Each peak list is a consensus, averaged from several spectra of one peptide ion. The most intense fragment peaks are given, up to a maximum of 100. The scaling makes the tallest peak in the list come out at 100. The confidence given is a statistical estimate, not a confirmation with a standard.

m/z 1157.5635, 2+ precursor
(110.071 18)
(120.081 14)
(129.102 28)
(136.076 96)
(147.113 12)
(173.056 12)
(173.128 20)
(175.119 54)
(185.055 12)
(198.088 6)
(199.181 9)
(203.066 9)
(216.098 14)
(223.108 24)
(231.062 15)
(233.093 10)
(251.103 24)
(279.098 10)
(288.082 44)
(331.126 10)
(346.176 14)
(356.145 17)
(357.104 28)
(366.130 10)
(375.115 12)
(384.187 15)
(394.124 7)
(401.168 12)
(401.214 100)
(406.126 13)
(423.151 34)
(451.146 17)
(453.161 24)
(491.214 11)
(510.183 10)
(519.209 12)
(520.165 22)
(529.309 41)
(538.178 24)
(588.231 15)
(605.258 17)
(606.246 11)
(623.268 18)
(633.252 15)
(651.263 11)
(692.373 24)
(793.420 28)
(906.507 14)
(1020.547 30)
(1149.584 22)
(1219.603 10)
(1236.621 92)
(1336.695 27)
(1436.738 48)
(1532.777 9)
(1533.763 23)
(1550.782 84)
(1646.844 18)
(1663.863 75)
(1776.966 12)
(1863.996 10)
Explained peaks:
mz,ion
175.119,y1
401.214,y3
529.309,y4
692.373,y5
793.420,y6
906.507,y7
1020.547,y8
1149.584,y9
1236.621,y10
1436.738,y12
1550.782,y13
1663.863,y14
1863.996,y16
173.056,b2
288.082,b3
451.146,b4
538.178,b5
651.263,b6
384.187,y3-NH3
1219.603,y10-NH3
1532.777,y13-H2O
1533.763,y13-NH3
1646.844,y14-NH3
520.165,b5-H2O
633.252,b6-H2O
423.151,a4
510.183,a5
623.268,a6
198.088,internal NT-H2O
203.066,internal N[Deamidated]D-CO
216.098,internal NT
223.108,internal YS-CO
231.062,internal N[Deamidated]D
233.093,internal YS-H2O
251.103,internal YS
279.098,internal DY
331.126,internal SEN
366.130,internal DYS
394.124,internal N[Deamidated]DY
136.076,imm(Y)
Suggested sequence: GN[Deamidated]DYSILNTVSENLTYKPER (confidence 0.99)
Molecular formula: C100H156N26O37 | Monoisotopic mass: 2313.1125 Da | Bond coverage: 16 of 19 | Protein match: Argininosuccinate synthase (argG, P0A6E4) | Protein's organism: Escherichia coli

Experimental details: The sample is from Escherichia coli. Note that fragmentation was by HCD.